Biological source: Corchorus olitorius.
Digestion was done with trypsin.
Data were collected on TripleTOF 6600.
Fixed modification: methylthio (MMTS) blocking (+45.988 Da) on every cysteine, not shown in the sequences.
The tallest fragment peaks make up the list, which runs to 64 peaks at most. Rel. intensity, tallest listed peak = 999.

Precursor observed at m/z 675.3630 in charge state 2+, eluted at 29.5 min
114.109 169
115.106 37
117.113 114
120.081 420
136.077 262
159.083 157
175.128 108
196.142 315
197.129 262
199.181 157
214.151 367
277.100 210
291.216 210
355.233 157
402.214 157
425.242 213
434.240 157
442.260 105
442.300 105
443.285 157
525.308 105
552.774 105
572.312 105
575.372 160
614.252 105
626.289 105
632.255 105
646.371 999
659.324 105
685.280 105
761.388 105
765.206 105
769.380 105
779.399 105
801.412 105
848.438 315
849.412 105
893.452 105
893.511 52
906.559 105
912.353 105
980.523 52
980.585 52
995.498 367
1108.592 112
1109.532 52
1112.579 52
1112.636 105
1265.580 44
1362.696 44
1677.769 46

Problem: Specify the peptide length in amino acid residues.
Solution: It has 12 residues.

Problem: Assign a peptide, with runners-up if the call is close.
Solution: QLLFSDGFPVAR - secure, 99%

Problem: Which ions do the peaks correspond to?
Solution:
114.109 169 ?
115.106 37 ?
117.113 114 ?
120.081 420 imm F
136.077 262 ?
159.083 157 ?
175.128 108 ?
196.142 315 ?
197.129 262 int. PV
199.181 157 ?
214.151 367 a2
277.100 210 ?
291.216 210 ?
355.233 157 b3
402.214 157 ?
425.242 213 y4-NH3
434.240 157 ?
442.260 105 ?
442.300 105 ?
443.285 157 ?
525.308 105 ?
552.774 105 ?
572.312 105 b5-NH3
575.372 160 ?
614.252 105 ?
626.289 105 ?
632.255 105 ?
646.371 999 y6
659.324 105 ?
685.280 105 ?
761.388 105 b7
765.206 105 ?
769.380 105 ?
779.399 105 ?
801.412 105 ?
848.438 315 y8
849.412 105 ?
893.452 105 ?
893.511 52 ?
906.559 105 ?
912.353 105 ?
980.523 52 ?
980.585 52 ?
995.498 367 y9
1108.592 112 y10
1109.532 52 ?
1112.579 52 ?
1112.636 105 ?
1265.580 44 ?
1362.696 44 ?
1677.769 46 ?

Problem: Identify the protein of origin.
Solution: Aminotransferase, class I/classII (COLO4_17825, A0A1R3JBC4), residues 323 to 334.